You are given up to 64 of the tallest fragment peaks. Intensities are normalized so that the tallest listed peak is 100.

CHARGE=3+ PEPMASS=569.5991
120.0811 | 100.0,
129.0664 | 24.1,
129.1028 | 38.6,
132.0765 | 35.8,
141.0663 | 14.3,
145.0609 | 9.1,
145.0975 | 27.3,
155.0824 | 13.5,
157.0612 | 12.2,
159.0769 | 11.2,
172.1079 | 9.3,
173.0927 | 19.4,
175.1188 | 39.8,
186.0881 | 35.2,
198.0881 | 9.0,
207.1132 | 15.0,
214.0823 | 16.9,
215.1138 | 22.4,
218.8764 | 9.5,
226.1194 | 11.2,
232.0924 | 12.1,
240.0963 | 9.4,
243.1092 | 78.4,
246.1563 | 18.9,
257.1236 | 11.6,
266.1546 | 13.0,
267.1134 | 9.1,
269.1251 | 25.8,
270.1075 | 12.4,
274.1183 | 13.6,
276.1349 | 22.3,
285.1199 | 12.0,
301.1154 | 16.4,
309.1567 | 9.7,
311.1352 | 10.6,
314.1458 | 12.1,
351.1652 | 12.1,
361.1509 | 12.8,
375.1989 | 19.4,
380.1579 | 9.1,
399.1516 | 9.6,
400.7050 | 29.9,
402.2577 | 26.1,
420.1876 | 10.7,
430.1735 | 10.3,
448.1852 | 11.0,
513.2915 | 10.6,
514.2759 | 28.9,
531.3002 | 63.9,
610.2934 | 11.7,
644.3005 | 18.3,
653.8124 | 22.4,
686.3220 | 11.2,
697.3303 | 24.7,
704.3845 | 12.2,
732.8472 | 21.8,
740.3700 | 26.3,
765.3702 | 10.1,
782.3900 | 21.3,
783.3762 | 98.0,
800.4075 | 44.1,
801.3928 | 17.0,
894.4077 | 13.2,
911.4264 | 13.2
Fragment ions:
175.12: y1 +R
246.16: y2 +A
402.26: y3 +R
531.30: y4 +E
266.15: y4^2
800.41: y7 +PGD
400.71: y7^2
610.29: y11^2
653.81: y12^2 +S
697.33: y13^2 +S
732.85: y14^2 +A
243.11: b3 +GGQ
314.15: b4 +A
513.29: y4-18
514.28: y4-17
686.32: y6-17
782.39: y7-18
783.38: y7-17
911.43: y8-17
215.11: a3
141.07: int. AS-18
145.06: int. SG
155.08: int. PG
159.08: int. AS
186.09: int. GQ
214.08: int. SSG-18
226.12: int. QP
232.09: int. SSG
257.12: int. GQA
270.11: int. PGD
276.13: int. FQ
399.15: int. PGDE
420.19: int. GSFQ
120.08: Imm-F
Call: GGQASSGSFQPGDERAR
ID confidence: near certain
Molecular formula: C68H107N25O27 | Theoretical neutral mass: 1705.7768 Da | Explained intensity: 65% | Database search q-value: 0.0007 | Neutral mass: 1705.775 Da

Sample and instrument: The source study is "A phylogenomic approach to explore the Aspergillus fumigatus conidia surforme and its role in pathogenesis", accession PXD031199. Conditions of this sample: material: conidial surface peptides (trypsin shaving); medium: potato dextrose agar. The protein sample was treated with trypsin for digestion. MS/MS acquired on Q Exactive HF.